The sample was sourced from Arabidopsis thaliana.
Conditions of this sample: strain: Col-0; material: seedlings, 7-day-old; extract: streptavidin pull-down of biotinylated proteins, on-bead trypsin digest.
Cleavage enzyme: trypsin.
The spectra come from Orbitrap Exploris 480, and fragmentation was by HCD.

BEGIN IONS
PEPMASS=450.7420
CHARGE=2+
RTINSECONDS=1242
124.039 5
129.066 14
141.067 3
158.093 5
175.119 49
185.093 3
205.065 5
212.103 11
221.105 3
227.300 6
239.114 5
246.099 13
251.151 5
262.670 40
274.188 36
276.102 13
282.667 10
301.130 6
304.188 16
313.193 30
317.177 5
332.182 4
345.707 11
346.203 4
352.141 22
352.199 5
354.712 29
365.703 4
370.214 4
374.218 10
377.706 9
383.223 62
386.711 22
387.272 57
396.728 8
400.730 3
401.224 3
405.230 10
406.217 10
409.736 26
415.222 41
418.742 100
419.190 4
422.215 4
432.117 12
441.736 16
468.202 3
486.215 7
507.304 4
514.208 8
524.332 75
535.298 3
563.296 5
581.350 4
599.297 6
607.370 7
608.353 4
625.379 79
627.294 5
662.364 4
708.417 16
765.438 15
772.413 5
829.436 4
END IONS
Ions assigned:
129.066,b2
158.093,y1-NH3
175.119,y1
205.065,int. GM[Oxidation]
212.103,b3-CH4SO
221.105,int. TH-H2O
239.114,int. TH
251.151,int. HI
262.670,y4^2
274.188,y2
276.102,b3
304.188,y5-H2O^2
313.193,y5^2
352.199,int. THI
354.712,y6-CH4SO^2
377.706,y6-H2O^2
383.223,y7-CH4SO^2
386.711,y6^2
387.272,y3
406.217,y7-H2O^2
415.222,y7^2
418.742,precursor-CH4SO^2
441.736,precursor-H2O^2
486.215,a5
507.304,y4-NH3
514.208,b5
524.332,y4
563.296,b6-CH4SO
599.297,a6
607.370,y5-H2O
608.353,y5-NH3
625.379,y5
627.294,b6
662.364,b7-CH4SO
708.417,y6-CH4SO
765.438,y7-CH4SO
772.413,y6
829.436,y7
Leading candidate: AGM[Oxidation]THIVR
Probability: 90%
Modifications: oxidation on M3 | Calculated mass: 899.4647 Da | Error: +5.2 ppm | Bond coverage: 7 of 7 | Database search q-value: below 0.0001 | Stretches of unproven order: none